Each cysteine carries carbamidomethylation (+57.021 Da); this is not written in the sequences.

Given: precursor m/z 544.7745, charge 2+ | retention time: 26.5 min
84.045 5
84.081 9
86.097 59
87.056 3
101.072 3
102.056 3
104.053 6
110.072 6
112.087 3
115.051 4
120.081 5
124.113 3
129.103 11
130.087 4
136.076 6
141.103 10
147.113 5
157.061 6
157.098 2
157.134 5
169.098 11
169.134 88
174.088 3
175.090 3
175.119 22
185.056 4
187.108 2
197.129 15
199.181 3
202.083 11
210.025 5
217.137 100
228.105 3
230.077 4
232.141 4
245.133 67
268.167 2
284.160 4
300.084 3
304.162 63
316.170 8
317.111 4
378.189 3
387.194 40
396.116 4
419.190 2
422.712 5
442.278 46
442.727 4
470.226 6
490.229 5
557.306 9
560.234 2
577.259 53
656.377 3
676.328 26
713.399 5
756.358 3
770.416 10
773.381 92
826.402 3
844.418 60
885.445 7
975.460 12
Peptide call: IMAPVSADER
Match confidence: high
Mods: none
Formula: C45H77N13O16S
Mass error: +1.1 ppm
Bonds covered: 9 of 9
Protein's organism: Gibberella zeae
Observed mass: 1087.534 Da
Order taken from the database: none
Peak identities:
84.045 5 imm E-H2O
84.081 9 ?
86.097 59 imm L/I
87.056 3 ?
101.072 3 ?
102.056 3 imm E
104.053 6 imm M
110.072 6 ?
112.087 3 imm R-NH3
115.051 4 ?
120.081 5 ?
124.113 3 ?
129.103 11 ?
130.087 4 ?
136.076 6 ?
141.103 10 internal AP-CO
147.113 5 ?
157.061 6 ?
157.098 2 ?
157.134 5 ?
169.098 11 internal AP
169.134 88 internal PV-CO
174.088 3 ?
175.090 3 ?
175.119 22 y1
185.056 4 ?
187.108 2 internal VS
197.129 15 internal PV
199.181 3 ?
202.083 11 ?
210.025 5 ?
217.137 100 a2
228.105 3 ?
230.077 4 ?
232.141 4 ?
245.133 67 b2
268.167 2 internal APV
284.160 4 internal PVS
300.084 3 ?
304.162 63 y2
316.170 8 b3
317.111 4 ?
378.189 3 y7-H2O^2
387.194 40 y7^2
396.116 4 ?
419.190 2 y3
422.712 5 y8^2
442.278 46 ?
442.727 4 ?
470.226 6 internal PVSAD
490.229 5 y4
557.306 9 ?
560.234 2 y5-NH3
577.259 53 y5
656.377 3 ?
676.328 26 y6
713.399 5 ?
756.358 3 y7-NH3
770.416 10 ?
773.381 92 y7
826.402 3 y8-H2O
844.418 60 y8
885.445 7 ?
975.460 12 y9

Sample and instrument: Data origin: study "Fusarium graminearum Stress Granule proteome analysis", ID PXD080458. Derived from Fusarium graminearum. The sample: extract: stress granule-enriched fraction. Proteolysis: trypsin. What were the spectra measured on? Q Exactive.